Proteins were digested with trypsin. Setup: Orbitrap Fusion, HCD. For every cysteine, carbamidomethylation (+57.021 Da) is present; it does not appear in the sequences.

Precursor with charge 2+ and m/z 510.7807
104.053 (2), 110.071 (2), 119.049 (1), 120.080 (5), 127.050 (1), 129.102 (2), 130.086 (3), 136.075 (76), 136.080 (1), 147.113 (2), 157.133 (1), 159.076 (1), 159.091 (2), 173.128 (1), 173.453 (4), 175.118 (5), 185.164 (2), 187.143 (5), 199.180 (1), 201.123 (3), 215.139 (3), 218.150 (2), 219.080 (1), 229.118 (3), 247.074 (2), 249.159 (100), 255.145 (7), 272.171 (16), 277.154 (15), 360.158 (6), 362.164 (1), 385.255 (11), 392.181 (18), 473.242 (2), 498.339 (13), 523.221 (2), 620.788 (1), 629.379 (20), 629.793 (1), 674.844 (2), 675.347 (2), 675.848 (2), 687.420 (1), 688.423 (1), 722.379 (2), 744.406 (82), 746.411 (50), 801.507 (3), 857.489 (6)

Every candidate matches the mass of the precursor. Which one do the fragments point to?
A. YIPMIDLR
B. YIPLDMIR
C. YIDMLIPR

Choice C, YIDMLIPR. Per candidate, the matched b and y ions number 4 for A, 4 for B and 10 for C.

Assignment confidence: 99%
Annotated peaks: 104.05: Imm-M | 136.08: Imm-Y | 175.12: y_1 | 201.12: int. ID-CO | 219.08: int. DM-CO | 229.12: int. ID | 247.07: int. DM | 249.16: a_2 | 255.15: y_2-NH3 | 272.17: y_2 | 277.15: b_2 | 360.16: int. IDM | 385.26: y_3 | 392.18: b_3 | 473.24: int. IDML | 498.34: y_4 | 523.22: b_4 | 629.38: y_5 | 744.41: y_6 | 857.49: y_7